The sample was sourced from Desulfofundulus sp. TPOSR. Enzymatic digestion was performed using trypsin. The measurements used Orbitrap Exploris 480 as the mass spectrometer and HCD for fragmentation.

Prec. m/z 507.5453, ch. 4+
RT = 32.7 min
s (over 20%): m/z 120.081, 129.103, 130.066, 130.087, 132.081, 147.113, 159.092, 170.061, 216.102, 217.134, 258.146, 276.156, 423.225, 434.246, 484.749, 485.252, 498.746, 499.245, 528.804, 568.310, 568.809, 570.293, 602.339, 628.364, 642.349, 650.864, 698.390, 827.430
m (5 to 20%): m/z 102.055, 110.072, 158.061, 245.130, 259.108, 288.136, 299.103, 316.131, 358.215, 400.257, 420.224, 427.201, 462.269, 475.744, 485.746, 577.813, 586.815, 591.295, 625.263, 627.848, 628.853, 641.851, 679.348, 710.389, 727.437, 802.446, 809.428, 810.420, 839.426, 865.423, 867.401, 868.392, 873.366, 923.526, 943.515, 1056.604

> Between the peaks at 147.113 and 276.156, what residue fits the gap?
The spacing of 129.043 matches glutamate (E), whose residue mass is 129.043.

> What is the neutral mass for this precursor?
The value is 2026.152 Da, the product of (m/z − 1.00728) and 4.

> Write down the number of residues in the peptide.
Residue count: 17.

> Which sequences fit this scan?
KLSAIDVPFLLNRFHEK - 99%

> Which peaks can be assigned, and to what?
102.055 is immonium E | 110.072 is immonium H | 120.081 is immonium F | 129.103 is y1-H2O | 130.066 is y2-NH3 2+ | 130.087 is y1-NH3 | 147.113 is y1 | 258.146 is y2-H2O | 276.156 is y2 | 358.215 is internal PFL | 400.257 is b4 | 434.246 is y10 3+ | 528.804 is y8 2+ | 602.339 is y9 2+ | 628.364 is b6 | 641.851 is y10-H2O 2+ | 642.349 is y10-NH3 2+ | 650.864 is y10 2+ | 727.437 is b7 | 943.515 is y7 | 1056.604 is y8

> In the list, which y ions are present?
y1, y2, y7, y8, y9 and y10.